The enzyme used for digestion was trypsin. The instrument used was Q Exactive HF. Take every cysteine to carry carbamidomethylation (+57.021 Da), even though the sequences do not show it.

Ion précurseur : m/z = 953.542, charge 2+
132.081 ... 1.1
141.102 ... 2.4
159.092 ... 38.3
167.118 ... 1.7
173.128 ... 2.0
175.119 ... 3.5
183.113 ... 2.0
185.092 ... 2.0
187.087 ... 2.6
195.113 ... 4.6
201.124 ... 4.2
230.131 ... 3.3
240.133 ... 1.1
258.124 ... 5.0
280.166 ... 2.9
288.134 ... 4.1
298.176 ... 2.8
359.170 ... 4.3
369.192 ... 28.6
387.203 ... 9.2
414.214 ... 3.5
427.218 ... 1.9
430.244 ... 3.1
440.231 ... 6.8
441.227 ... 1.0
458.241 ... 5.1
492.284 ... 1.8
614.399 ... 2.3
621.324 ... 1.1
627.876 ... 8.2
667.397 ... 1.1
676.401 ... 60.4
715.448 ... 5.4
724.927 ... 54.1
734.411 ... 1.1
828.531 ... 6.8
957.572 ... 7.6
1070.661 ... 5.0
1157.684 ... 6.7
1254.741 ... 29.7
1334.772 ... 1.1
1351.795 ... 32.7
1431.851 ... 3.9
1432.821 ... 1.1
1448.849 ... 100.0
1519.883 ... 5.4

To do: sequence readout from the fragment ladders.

The precursor ion (m/z 953.542, charge 2+) has a neutral mass of 1905.069 Da.

The y series goes from the C-terminus, and its starting value is water plus a proton (19.018):
y1 175.119: +156.101 = R
y(n) 614.399: +439.280 = an open gap
y(n) 715.448: +101.049 = T
y(n) 828.531: +113.083 = L/I
y(n) 957.572: +129.041 = E
y(n) 1070.661: +113.089 = L/I
y(n) 1157.684: +87.023 = S
y(n) 1254.741: +97.057 = P
y(n) 1351.795: +97.054 = P
y(n) 1448.849: +97.054 = P
y(n) 1519.883: +71.034 = A
Step from the final y ion to the whole peptide (MH+): 386.19 = an open gap

b series (read from the N-terminus; start 1.007, a proton):
b2 201.124: +200.117 = possibly L/I + S, or T + V (order not shown)
b3 387.203: +186.079 = W
b4 458.241: +71.038 = A

That gives <gap 200.117>WAPPPSLELT<gap 439.280>R; these steps do not settle the rest. Leu and Ile weigh the same, so both are written L.

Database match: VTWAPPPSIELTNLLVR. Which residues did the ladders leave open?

VT accounts for the 200.117 gap (calc. 200.116).
NLLV accounts for the 439.280 gap (calc. 439.279).
Calculated mass 1905.072 Da; observed 1905.069 Da.

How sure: confident
What each peak is: {"159.092": "imm W", "167.118": "int. PP-CO", "173.128": "a2+", "175.119": "y1+", "183.113": "b2-H2O+", "185.092": "int. PS", "195.113": "int. PP", "201.124": "b2+", "230.131": "int. WA-CO", "258.124": "int. WA", "280.166": "int. PSI-H2O", "288.134": "int. TW", "298.176": "int. PSI", "359.170": "int. TWA", "369.192": "b3-H2O+", "387.203": "b3+", "427.218": "int. PSIE", "430.244": "a4+", "440.231": "b4-H2O+", "458.241": "b4+", "492.284": "int. PPPSI", "614.399": "y5+", "621.324": "int. PPPSIE", "627.876": "y11++", "667.397": "y12-H2O++", "676.401": "y12++", "715.448": "y6+", "724.927": "y13++", "828.531": "y7+", "957.572": "y8+", "1070.661": "y9+", "1157.684": "y10+", "1254.741": "y11+", "1334.772": "y12-NH3+", "1351.795": "y12+", "1448.849": "y13+", "1519.883": "y14+"}